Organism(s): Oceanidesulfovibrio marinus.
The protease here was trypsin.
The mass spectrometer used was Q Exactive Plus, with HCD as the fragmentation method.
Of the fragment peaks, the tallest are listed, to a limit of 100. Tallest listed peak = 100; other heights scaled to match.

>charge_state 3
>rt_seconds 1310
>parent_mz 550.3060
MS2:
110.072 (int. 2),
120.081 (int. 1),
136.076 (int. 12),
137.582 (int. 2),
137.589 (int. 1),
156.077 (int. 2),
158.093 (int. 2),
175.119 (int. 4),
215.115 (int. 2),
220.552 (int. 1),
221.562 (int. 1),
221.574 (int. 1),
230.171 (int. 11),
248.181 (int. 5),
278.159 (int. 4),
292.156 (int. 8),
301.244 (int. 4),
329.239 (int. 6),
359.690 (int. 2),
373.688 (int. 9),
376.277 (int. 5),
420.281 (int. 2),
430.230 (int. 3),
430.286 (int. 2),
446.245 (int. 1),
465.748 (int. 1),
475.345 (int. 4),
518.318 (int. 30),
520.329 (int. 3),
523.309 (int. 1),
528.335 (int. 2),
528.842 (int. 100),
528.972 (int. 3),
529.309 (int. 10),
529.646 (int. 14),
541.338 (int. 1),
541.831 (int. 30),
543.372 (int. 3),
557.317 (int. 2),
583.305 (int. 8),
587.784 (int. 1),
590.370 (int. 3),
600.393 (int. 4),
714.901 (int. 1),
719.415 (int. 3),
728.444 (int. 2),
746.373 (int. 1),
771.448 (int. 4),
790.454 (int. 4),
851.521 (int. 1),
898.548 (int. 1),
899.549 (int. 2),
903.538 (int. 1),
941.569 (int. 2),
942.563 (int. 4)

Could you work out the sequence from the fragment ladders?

In neutral form, the 3+ precursor at m/z 550.3060 has a mass of 1647.896 Da.

Series: y; read from: C-terminus; start: water plus a proton (19.018):
y1 376.277: +357.259 = K(+229.16)
y2 475.345: +99.068 = V
y3 590.370: +115.025 = D
y4 719.415: +129.045 = E
y5 790.454: +71.039 = A
y6 903.538: +113.084 = L/I
Subtract the last y ion from the whole peptide (MH+): 745.37 = a stretch that the mass alone does not identify

With a proton (1.007) as the starting point, the b ladder from the N-terminus reads:
b2 446.245: +445.238 = tentatively D + T, or E + S, after taking off the terminal +229.16, order unknown
b3 583.305: +137.060 = H
b4 746.373: +163.068 = Y

Partial sequence: <445.238>HYLAEDVK(tmt). L = Leu or Ile.

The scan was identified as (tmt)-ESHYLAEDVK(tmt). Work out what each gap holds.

445.238 = (tmt)-ES (calculated 445.238)
Its calculated mass is 1647.887 Da, and the precursor gives 1647.896.

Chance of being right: 99%
Peak assignments: y1 +K(tmt) at 376.277, y2 +V at 475.345, y3 +D at 590.370, y4 +E at 719.415, y5 +A at 790.454, y6 +L at 903.538, b2 +(tmt)-ES at 446.245, b3 +H at 583.305, b3^2+ at 292.156, b4 +Y at 746.373, b4^2+ at 373.688, b5^2+ +L at 430.230, b6^2+ +A at 465.748, b8^2+ +ED at 587.784, H immonium at 110.072, Y immonium at 136.076, whole tag at 230.171